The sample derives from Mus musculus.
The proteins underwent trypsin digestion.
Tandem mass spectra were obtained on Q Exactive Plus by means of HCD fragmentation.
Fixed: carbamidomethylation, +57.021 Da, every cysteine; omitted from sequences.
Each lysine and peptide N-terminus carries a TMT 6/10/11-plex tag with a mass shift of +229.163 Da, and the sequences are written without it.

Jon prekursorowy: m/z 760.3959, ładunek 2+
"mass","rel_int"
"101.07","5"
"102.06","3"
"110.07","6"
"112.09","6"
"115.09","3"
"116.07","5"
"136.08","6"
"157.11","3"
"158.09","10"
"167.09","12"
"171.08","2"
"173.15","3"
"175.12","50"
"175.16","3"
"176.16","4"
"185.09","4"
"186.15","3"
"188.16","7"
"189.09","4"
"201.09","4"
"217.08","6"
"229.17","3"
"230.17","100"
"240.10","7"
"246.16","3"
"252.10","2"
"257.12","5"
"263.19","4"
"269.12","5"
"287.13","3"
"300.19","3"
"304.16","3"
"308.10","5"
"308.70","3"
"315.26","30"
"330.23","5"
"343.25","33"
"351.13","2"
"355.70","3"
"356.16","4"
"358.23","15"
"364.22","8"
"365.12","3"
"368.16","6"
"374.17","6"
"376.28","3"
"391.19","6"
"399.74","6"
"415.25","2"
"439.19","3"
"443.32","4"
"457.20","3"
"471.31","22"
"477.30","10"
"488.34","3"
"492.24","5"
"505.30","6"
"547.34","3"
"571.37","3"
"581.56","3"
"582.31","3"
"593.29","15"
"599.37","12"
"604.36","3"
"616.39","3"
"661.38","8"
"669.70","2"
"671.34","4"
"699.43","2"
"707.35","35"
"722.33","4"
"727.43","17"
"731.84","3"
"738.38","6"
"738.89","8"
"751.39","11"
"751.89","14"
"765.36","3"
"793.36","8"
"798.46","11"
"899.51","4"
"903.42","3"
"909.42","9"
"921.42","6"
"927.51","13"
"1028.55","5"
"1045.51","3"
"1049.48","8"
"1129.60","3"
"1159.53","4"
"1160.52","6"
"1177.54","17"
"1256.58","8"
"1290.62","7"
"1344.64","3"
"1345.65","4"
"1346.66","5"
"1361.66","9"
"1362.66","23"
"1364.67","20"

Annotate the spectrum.
- 175.12: y1 +R
- 304.16: y2 +E
- 391.19: y3 +S
- 492.24: y4 +T
- 593.29: y5 +T
- 722.33: y6 +E
- 793.36: y7 +A
- 921.42: y8 +Q
- 1049.48: y9 +Q
- 1177.54: y10 +Q
- 343.25: b1 +I
- 471.31: b2 +Q
- 599.37: b3 +Q
- 727.43: b4 +Q
- 798.46: b5 +A
- 927.51: b6 +E
- 1028.55: b7 +T
- 1129.60: b8 +T
- 157.11: y1-H2O
- 158.09: y1-NH3
- 287.13: y2-NH3
- 374.17: y3-NH3
- 1159.53: y10-H2O
- 1160.52: y10-NH3
- 315.26: a1
- 443.32: a2
- 571.37: a3
- 699.43: a4
- 899.51: a6
- 751.39: prec-H2O++
- 751.89: prec-NH3++
- 171.08: int. TS-H2O
- 189.09: int. TS
- 201.09: int. AE
- 217.08: int. SE
- 257.12: int. QQ
- 457.20: int. QQAE
- 101.07: Q immonium
- 102.06: E immonium
- 112.09: R-NH3 immonium
- 230.17: whole tag

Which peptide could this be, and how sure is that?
{"IQQQAETTSER": "firm, 99%"}

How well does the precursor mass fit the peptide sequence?
Against the calculated m/z of 760.3993, the error is -4.5 ppm.

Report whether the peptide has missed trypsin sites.
None present.

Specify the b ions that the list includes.
b1, b2, b3, b4, b5, b6, b7 and b8.